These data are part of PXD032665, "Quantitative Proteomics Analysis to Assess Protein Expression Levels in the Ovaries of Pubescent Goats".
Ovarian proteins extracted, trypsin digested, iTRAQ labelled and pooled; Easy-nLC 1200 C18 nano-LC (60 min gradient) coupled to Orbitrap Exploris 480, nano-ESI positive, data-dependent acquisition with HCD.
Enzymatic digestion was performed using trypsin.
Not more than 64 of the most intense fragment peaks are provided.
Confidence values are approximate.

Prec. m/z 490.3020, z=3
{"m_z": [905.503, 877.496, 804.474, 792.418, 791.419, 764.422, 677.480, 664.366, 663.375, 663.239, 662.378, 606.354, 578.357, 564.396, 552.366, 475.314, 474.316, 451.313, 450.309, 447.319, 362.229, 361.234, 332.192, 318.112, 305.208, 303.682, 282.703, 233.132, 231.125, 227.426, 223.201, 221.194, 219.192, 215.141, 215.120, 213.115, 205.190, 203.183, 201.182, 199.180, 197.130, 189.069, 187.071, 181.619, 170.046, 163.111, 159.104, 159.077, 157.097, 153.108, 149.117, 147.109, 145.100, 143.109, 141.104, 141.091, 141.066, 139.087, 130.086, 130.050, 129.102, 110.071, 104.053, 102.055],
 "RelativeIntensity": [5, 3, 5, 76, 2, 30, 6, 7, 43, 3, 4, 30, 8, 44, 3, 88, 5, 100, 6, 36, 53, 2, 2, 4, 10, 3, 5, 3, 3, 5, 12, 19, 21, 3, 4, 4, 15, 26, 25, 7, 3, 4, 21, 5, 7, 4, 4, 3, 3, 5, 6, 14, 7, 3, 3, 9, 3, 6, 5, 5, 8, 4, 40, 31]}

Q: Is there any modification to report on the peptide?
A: Yes, an iTRAQ 8-plex tag on the N-terminus and an iTRAQ 8-plex tag on K8.

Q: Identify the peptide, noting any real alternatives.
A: [iTRAQ8plex]-GLMGEIIK[iTRAQ8plex]
Conf.: 0.99

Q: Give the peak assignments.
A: 102.055: imm E, 104.053: imm M, 187.071: GE internal, 189.069: MG internal, 282.703: y2^2, 305.208: tag ion, 362.229: b1, 447.319: a2, 451.313: y1, 475.314: b2, 564.396: y2, 578.357: a3, 606.354: b3, 663.375: b4, 677.480: y3, 764.422: a5, 792.418: b5, 905.503: b6